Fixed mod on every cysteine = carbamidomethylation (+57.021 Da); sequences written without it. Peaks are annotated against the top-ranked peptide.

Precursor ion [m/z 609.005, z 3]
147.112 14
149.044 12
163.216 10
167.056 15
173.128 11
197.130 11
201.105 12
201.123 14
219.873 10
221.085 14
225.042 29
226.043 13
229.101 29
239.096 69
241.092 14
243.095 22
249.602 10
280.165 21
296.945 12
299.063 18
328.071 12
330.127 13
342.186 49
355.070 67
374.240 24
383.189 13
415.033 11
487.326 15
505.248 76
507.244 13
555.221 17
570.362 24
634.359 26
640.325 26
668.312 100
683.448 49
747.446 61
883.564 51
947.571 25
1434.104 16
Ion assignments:
mz,ion
147.112,y1+ +K
374.240,y4+ +GGI
487.326,y5+ +L
634.359,y6+ +M(ox)
747.446,y7+ +L
947.571,y9+ +SI
229.101,b2+ +PM
342.186,b3+ +I
505.248,b4+ +Y
668.312,b5+ +Y
570.362,y6-CH4SO+
683.448,y7-CH4SO+
883.564,y9-CH4SO+
201.105,a2+
173.128,internal LS-CO
201.123,internal LS
Interpretation: PMIYYPLSILM(ox)LGGIK
Conf.: 99%
Intensity explained: 55%; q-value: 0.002; Precursor neutral mass: 1823.993 Da

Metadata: Sample details: organism: Bdellovibrio bacteriovorus; material: cells; extract: whole cell extract; method: Q Exactive, HCD, 120 min gradient. enzyme=trypsin. The technique used to fragment the peptides was HCD.